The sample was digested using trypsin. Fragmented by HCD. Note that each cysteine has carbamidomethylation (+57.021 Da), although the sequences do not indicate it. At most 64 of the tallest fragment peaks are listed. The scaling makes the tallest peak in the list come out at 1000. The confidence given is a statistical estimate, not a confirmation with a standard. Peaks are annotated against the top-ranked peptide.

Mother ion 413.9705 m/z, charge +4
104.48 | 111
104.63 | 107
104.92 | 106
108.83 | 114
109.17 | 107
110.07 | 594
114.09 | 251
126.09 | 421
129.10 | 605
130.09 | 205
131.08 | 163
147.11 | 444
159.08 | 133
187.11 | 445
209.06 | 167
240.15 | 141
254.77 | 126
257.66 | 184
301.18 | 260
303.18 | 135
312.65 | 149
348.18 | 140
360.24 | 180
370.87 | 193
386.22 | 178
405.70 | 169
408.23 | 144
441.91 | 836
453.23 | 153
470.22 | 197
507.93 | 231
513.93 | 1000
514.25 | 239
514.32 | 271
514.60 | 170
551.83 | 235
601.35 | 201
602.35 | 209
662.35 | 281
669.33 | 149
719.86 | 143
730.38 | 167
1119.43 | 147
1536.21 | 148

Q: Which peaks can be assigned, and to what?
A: {"147.11": "y1 +K", "514.32": "y4 +PNR", "257.66": "y4++", "601.35": "y5 +S", "301.18": "y5++", "730.38": "y6 +E", "662.35": "y11++", "441.91": "y11+++", "719.86": "y12++ +D", "513.93": "y13+++ +T", "129.10": "y1-H2O", "130.09": "y1-NH3", "453.23": "b8-H2O++", "187.11": "internal-VS", "110.07": "Imm-H"}

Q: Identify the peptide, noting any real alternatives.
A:
1. ITDHRNVSESPNRK (99%)

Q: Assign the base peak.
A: That peak, m/z 513.93, is y13+++: the last 13 residues (TDHRNVSESPNRK), charge 3+.